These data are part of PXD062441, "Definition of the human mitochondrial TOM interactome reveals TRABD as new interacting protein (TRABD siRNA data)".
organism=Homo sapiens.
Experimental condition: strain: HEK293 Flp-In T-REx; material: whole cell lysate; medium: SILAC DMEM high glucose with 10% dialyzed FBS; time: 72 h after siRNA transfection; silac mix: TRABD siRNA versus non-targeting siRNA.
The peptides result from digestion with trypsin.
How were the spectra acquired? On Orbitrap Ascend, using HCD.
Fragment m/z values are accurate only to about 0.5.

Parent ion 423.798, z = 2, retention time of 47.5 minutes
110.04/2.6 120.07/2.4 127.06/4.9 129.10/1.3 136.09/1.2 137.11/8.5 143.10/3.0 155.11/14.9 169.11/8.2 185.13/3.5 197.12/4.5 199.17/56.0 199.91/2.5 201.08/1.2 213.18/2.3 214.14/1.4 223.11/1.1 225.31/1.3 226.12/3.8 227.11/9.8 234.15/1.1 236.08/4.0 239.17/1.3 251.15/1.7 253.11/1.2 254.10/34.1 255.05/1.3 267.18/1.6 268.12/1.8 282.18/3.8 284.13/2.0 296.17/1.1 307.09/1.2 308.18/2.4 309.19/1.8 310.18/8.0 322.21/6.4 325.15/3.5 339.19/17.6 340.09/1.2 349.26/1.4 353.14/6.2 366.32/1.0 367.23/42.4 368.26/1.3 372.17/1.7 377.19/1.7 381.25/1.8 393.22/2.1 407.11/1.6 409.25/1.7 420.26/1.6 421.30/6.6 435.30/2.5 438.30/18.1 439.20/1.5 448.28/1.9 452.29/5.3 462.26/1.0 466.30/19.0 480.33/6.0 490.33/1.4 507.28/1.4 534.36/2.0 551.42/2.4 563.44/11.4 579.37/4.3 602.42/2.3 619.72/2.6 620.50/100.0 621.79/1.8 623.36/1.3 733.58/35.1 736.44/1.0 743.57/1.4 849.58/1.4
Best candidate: LLGPVLVK[Label:13C(6)15N(2)] [firm, 99%]
Mods: a heavy SILAC label on K8 | Molecular formula: C35[13C]6H75N7[15N]2O9 | Explained intensity: 67% | Protein match: Prefoldin subunit 6 (PFDN6, O15212) | Precursor neutral mass: 845.581 Da | Order not shown by the fragments: none
What each peak is:
y6 620.50
a2 199.17
y3 367.23
y7 733.58
y2 254.10
y4 466.30
y1 155.11
y5 563.44
b2 227.11
y1-H2O 137.11
b5 480.33
a5 452.29
y2-H2O 236.08
y5²⁺ 282.18
y6-H2O 602.42
y3 M+1 368.26